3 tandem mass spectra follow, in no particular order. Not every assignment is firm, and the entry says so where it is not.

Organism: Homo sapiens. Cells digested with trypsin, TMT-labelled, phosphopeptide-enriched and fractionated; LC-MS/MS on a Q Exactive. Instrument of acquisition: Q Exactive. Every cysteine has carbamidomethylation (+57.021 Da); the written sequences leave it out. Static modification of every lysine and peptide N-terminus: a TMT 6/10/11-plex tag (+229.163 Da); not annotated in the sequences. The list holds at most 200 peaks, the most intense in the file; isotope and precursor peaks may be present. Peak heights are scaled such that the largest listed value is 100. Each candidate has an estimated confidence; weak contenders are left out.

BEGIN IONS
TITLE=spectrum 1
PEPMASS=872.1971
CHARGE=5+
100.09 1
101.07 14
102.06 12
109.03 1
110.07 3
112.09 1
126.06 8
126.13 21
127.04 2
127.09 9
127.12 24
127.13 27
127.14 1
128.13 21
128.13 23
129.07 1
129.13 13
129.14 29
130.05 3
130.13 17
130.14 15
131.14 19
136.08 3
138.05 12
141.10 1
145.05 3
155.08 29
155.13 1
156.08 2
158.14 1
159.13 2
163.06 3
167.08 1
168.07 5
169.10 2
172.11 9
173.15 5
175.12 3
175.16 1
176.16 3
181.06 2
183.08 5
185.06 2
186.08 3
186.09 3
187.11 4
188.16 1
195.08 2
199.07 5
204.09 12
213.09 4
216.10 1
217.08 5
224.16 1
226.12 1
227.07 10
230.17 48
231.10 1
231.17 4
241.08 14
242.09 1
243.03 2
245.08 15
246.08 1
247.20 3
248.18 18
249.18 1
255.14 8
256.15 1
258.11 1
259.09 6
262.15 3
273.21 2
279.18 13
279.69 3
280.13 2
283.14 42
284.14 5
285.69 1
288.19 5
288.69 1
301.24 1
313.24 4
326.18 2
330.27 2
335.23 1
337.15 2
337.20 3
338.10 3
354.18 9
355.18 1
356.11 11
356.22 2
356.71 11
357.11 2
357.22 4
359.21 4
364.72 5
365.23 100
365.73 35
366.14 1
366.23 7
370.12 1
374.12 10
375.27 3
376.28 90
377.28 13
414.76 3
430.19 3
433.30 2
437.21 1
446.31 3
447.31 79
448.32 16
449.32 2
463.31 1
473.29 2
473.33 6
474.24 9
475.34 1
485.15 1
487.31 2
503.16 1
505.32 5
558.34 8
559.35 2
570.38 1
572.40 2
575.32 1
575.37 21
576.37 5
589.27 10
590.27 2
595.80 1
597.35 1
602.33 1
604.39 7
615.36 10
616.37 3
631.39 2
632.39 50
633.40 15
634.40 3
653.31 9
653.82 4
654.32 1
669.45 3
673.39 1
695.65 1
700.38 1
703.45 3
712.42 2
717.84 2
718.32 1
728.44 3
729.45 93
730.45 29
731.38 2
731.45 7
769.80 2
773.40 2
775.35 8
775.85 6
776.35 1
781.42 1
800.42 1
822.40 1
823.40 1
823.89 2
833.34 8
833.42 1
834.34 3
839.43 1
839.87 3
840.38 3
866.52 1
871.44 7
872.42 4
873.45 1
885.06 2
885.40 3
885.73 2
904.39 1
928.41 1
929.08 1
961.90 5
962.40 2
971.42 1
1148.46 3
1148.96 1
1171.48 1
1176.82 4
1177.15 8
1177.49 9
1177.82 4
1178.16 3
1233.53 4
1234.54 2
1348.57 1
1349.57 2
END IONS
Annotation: 101.07 (immonium Q) | 102.06 (immonium E) | 126.13 (reporter ion) | 127.09 (internal PG-CO) | 127.12 (reporter ion) | 127.13 (reporter ion) | 127.14 (reporter ion) | 128.13 (reporter ion) | 128.13 (reporter ion) | 129.13 (reporter ion) | 129.14 (reporter ion) | 130.13 (reporter ion) | 130.14 (reporter ion) | 131.14 (reporter ion) | 155.08 (internal PG) | 156.08 (internal PG iso1) | 186.09 (internal GQ) | 217.08 (internal DE-CO) | 224.16 (y2++) | 227.07 (internal DE-H2O) | 230.17 (tag ion) | 231.10 (internal EE-CO) | 231.17 (tag ion iso1) | 241.08 (internal EE-H2O) | 242.09 (internal EE-H2O iso1) | 245.08 (internal DE) | 246.08 (internal DE iso1) | 259.09 (internal EE) | 283.14 (internal PGQ) | 284.14 (internal PGQ iso1) | 288.19 (y3++) | 288.69 (y3++ iso1) | 354.18 (internal PGQA) | 355.18 (internal PGQA iso1) | 356.11 (internal EDE-H2O) | 356.71 (y5-NH3++) | 357.11 (internal EDE-H2O iso1) | 357.22 (y5-NH3++ iso1) | 359.21 (b1) | 365.23 (y5++) | 365.73 (y5++ iso1) | 366.23 (y5++ iso2) | 374.12 (internal EDE) | 376.28 (y1) | 377.28 (y1 iso1) | 414.76 (y6++) | 447.31 (y2) | 448.32 (y2 iso1) | 449.32 (y2 iso2) | 473.29 (internal DK) | 474.24 (b2) | 487.31 (internal KE) | 503.16 (internal EDEE) | 558.34 (y3-NH3) | 559.35 (y3-NH3 iso1) | 575.37 (y3) | 576.37 (y3 iso1) | 589.27 (b3) | 590.27 (b3 iso1) | 595.80 (b6++) | 602.33 (internal EDK) | 615.36 (y4-NH3) | 616.37 (y4-NH3 iso1) | 632.39 (y4) | 633.40 (y4 iso1) | 634.40 (y4 iso2) | 653.31 (b7++) | 653.82 (b7++ iso1) | 654.32 (b7++ iso2) | 712.42 (y5-NH3) | 717.84 (b8++) | 718.32 (b4) | 729.45 (y5) | 730.45 (y5 iso1) | 731.38 (internal EEDK) | 731.45 (y5 iso2) | 775.35 (b9++) | 775.85 (b9++ iso1) | 776.35 (b9++ iso2) | 833.34 (b5) | 834.34 (b5 iso1) | 839.87 (b10++) | 840.38 (b10++ iso1) | 885.06 (b16+++) | 885.40 (b16+++ iso1) | 885.73 (b16+++ iso2) | 904.39 (b11++) | 961.90 (b12++) | 962.40 (b12++ iso1) | 1148.46 (b15++) | 1148.96 (b15++ iso1) | 1176.82 (b23+++) | 1177.15 (b23+++ iso1) | 1177.49 (b23+++ iso2) | 1177.82 (b23+++ iso3)
Sequence: EDDEDKDEDEEDEEDKEEDEEEDVPGQAK via the M+1 peak
Posterior probability: 99%
Close rivals: none in contention
Mods: only the fixed ones
Source protein: Calreticulin (CALR, P27797)

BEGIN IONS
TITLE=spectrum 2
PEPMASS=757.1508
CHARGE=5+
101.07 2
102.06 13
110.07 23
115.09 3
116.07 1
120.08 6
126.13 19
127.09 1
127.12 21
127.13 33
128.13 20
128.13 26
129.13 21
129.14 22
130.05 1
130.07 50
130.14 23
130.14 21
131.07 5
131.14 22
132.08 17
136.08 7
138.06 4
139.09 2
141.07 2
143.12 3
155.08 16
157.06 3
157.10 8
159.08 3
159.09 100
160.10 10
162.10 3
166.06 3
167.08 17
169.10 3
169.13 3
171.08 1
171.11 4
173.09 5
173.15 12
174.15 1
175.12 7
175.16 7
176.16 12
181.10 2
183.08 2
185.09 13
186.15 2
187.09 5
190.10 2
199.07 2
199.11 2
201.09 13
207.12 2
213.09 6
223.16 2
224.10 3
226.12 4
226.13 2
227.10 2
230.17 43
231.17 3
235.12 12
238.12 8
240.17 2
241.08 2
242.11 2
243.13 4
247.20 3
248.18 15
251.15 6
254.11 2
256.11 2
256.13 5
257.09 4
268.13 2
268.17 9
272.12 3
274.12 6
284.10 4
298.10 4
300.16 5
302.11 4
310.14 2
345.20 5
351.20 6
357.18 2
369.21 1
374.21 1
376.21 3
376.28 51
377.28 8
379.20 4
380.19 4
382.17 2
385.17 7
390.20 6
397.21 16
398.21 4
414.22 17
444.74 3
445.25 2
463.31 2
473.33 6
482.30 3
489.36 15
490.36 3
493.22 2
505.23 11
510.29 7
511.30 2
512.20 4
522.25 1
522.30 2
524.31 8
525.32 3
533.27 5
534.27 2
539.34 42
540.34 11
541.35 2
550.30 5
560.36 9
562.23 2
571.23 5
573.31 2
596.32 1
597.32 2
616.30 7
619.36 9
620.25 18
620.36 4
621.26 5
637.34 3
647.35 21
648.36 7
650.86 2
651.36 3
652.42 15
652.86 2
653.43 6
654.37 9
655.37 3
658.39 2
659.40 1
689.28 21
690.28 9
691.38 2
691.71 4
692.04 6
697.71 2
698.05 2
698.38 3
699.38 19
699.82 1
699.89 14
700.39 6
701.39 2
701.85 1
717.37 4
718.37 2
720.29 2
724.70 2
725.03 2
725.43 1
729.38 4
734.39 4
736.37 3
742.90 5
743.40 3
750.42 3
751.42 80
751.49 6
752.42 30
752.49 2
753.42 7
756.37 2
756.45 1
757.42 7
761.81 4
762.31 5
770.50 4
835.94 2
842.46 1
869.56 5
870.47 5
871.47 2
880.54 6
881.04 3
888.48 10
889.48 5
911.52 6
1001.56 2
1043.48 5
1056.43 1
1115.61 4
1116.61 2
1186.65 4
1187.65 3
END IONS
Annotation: none
Sequence: no peptide assigned

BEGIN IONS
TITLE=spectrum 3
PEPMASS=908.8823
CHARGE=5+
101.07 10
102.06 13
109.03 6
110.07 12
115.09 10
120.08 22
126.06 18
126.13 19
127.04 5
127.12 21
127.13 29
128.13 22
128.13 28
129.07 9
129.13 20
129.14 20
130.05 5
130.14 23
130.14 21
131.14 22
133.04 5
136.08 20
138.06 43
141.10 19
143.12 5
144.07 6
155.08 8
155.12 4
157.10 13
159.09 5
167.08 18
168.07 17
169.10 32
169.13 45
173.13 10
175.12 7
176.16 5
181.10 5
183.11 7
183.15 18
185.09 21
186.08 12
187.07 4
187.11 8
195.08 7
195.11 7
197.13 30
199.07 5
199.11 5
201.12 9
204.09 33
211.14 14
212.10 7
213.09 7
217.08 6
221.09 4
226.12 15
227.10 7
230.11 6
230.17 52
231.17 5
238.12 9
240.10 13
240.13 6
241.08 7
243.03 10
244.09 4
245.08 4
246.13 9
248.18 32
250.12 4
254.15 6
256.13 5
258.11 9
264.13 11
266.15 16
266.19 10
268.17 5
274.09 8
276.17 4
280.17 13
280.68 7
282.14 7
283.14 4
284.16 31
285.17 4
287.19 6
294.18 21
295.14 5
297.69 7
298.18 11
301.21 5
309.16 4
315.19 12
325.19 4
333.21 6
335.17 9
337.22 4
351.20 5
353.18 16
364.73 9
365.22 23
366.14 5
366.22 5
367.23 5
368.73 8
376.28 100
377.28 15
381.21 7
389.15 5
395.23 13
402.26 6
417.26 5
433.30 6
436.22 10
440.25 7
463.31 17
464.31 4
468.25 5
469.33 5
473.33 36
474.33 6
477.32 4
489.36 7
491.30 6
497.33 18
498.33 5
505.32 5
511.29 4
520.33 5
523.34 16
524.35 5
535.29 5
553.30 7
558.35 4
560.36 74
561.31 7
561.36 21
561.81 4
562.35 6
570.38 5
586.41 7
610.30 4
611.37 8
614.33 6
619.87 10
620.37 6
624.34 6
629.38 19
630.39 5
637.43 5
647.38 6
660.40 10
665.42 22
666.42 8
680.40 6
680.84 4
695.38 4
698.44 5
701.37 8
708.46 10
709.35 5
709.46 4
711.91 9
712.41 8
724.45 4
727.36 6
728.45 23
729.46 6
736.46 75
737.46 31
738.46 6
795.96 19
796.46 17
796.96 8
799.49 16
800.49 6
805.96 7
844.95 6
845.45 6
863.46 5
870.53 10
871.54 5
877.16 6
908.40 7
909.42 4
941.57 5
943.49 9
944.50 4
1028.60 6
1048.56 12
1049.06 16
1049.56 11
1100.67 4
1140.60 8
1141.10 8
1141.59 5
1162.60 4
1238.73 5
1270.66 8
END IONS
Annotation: none
Sequence: none found